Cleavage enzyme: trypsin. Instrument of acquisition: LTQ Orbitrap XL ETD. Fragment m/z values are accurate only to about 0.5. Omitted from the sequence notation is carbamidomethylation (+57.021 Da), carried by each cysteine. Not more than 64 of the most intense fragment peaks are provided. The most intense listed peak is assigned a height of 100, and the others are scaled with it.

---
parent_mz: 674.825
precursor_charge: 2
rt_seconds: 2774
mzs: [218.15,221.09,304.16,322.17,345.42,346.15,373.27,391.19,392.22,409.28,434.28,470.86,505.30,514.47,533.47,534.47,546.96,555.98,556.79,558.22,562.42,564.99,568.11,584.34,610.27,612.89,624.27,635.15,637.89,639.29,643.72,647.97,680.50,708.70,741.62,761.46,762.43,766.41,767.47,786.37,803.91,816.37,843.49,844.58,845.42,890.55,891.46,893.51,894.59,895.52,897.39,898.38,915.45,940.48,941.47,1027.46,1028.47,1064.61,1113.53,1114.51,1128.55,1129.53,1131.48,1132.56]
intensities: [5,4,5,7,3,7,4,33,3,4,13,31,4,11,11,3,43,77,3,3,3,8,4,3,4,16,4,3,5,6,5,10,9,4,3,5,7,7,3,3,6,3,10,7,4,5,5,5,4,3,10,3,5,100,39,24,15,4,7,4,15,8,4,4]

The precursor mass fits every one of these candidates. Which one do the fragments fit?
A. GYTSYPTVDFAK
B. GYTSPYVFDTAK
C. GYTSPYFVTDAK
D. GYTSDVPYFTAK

Choose C, GYTSPYFVTDAK. The b and y ions that match come to 12 for A, 15 for B, 17 for C and 11 for D.

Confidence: almost certain, 99%
Fragment annotation:
  218.15 y2
  221.09 b2
  304.16 b3-H2O
  322.17 b3
  391.19 b4-H2O
  409.28 b4
  434.28 y4
  470.86 y8^2+
  514.47 y9^2+
  533.47 y5
  534.47 y5 M+1
  555.98 y10-H2O^2+
  564.99 y10^2+
  680.50 y6
  816.37 b7
  843.49 y7
  844.58 y7 M+1
  897.39 b8-H2O
  898.38 b8-H2O M+1
  915.45 b8
  940.48 y8
  941.47 y8 M+1
  1027.46 y9
  1028.47 y9 M+1
  1113.53 b10-H2O
  1114.51 b10-H2O M+1
  1128.55 y10
  1129.53 y10 M+1
  1131.48 b10